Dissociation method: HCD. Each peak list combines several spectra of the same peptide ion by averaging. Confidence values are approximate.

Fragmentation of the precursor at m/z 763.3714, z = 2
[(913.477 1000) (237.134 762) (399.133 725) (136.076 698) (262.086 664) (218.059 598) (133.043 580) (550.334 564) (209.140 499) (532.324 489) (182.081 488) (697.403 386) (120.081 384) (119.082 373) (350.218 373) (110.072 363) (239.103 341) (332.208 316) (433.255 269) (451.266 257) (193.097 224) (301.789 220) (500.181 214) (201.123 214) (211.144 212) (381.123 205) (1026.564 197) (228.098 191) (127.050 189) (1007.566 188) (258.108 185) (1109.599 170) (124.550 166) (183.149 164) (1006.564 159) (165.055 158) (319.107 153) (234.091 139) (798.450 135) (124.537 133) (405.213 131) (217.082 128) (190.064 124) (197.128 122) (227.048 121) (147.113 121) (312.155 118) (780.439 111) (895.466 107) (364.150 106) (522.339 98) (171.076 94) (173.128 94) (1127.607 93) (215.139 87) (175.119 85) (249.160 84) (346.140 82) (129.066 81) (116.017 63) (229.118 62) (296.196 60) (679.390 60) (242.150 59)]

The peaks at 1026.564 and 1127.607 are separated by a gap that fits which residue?
Here the gap is 101.043, a match for threonine (T) with its residue mass of 101.048.

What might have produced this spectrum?
HVITVFTDITC[Carbamidomethyl]GY
Estimated confidence: firm, 99%

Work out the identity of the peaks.
913.477,b8
237.134,b2
399.133,y3
136.076,imm(Y)
262.086,internal TC[Carbamidomethyl]
218.059,internal C[Carbamidomethyl]G
133.043,imm(C(cam))
550.334,b5
209.140,a2
532.324,b5-18
182.081,y1
697.403,b6
120.081,imm(F)
350.218,b3
110.072,imm(H)
239.103,y2
332.208,b3-18
433.255,b4-18
451.266,b4
500.181,y4
201.123,internal TV
381.123,y3-18
1026.564,b9
1109.599,b10-18
319.107,internal TC[Carbamidomethyl]G
234.091,internal TC[Carbamidomethyl]-28
798.450,b7
217.082,internal TD
190.064,internal C[Carbamidomethyl]G-28
197.128,internal IT-18
780.439,b7-18
895.466,b8-18
364.150,internal FTD
522.339,a5
173.128,internal TV-28
1127.607,b10
215.139,internal IT
346.140,internal FTD-18
229.118,internal DI
679.390,b6-18

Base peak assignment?
What appears at m/z 913.477 is b8, namely the first 8 residues (HVITVFTD), charge 1+.

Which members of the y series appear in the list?
y1, y2, y3 and y4.

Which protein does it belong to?
Thiol:disulfide interchange protein DsbC (dsbC, P0AEG6), residues 108 to 120.

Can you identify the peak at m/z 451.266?
The ion b4 gives the peak at m/z 451.266; it corresponds to the first 4 residues (HVIT), charge 1+.